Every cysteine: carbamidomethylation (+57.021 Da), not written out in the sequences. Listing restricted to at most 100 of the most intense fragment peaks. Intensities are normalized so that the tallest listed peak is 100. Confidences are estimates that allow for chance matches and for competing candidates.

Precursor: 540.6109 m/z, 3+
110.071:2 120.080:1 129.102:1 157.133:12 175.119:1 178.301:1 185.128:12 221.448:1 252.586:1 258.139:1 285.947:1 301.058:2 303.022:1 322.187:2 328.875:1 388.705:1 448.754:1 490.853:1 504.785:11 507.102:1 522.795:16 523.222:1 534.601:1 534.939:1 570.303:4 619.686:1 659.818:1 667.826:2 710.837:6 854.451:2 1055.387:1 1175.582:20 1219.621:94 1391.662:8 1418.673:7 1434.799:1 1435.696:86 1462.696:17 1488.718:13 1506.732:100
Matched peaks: 175.12 (y(1)); 322.19 (y(2)); 570.30 (y(4)); 854.45 (y(7)); 667.83 (y(11) 2+); 1435.70 (y(12)); 1506.73 (y(13)); 185.13 (b(2)); 1418.67 (y(12)-NH3); 1488.72 (y(13)-H2O); 157.13 (a(2)); 534.94 (prec-NH3 3+); 120.08 (F immonium)
Proposed sequence: IATDPFVGNLTFFR + a sodium ion in place of a proton (+21.982 Da) (site open) [highly likely]
Precursor neutral mass: 1618.811 Da

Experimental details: Digest: trypsin. The instrument was Orbitrap Fusion Lumos. Note that fragments of known charge are reported as if singly charged.